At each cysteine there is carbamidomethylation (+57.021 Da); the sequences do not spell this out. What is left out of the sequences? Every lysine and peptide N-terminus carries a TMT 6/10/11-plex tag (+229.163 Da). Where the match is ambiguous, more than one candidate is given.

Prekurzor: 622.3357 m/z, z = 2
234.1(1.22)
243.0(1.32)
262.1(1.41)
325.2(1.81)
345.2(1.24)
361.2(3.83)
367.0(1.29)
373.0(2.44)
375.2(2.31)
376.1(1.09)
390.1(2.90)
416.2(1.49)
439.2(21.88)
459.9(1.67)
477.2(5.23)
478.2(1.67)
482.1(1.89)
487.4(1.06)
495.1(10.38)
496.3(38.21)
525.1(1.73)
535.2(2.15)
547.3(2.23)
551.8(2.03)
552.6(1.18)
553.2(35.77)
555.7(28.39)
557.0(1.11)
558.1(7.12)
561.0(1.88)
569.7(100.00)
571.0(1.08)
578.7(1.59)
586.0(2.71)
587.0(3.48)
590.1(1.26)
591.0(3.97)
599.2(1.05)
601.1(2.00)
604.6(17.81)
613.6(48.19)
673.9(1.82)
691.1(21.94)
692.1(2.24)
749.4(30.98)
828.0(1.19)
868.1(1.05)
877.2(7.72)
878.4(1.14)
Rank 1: VSHPVQNFS, near certain, 99%
Modified residues: only the fixed ones
Elemental formula: C53[13C]4H87N14[15N]O16
Intensity explained: 73%
Cleavages seen: 5 of 8
From protein: Type 1 phosphatidylinositol 4,5-bisphosphate 4-phosphatase (Pip4p1, Q3TWL2)
Organism: Mus musculus
Measured neutral mass: 1242.657 Da
Identified fragments: b5++ = 375.2, b6++ = 439.2, y4-H2O+ = 477.2, y4+ = 495.1, b7++ = 496.3, b3-H2O+ = 535.2, b3+ = 553.2, b8++ = 569.7, precursor-H2O++ = 613.6, y6+ = 691.1, y6+ isotope = 692.1, b5+ = 749.4

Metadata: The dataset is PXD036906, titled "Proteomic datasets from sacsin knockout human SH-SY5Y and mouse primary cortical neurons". Biological source: Mus musculus. Cleavage enzyme: trypsin. Fragmentation = CID. MS2 resolution: low (0.5 m/z tolerance).